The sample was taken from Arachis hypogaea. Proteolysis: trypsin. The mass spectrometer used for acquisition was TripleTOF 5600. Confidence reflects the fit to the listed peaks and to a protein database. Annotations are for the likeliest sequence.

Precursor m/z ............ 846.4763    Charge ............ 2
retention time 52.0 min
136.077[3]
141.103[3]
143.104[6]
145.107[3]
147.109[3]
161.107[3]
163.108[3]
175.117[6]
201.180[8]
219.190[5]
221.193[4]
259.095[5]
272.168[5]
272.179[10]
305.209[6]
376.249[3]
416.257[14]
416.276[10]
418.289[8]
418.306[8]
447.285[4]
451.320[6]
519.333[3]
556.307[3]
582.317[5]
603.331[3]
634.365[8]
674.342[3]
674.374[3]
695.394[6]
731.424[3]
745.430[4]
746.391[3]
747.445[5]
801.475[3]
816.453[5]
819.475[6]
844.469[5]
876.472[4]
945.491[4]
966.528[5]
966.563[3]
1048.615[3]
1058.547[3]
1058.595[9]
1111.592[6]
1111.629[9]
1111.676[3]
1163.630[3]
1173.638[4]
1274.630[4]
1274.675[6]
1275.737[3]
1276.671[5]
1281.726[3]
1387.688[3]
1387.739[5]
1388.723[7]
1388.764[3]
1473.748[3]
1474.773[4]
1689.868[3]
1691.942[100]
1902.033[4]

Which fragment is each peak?
175.117  y1 +R
416.257  y4 +AGL
745.430  y7 +TLD
816.453  y8 +A
945.491  y9 +E
1058.595  y10 +L
1274.675  y12 +TD
418.289  b1 +[iTRAQ8plex]-L
519.333  b2 +T
634.365  b3 +D
747.445  b4 +L
876.472  b5 +E
1276.671  b9
1691.942  precursor
305.209  tag ion

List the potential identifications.
1) [iTRAQ8plex]-LTDLEATLDAGLR, almost certain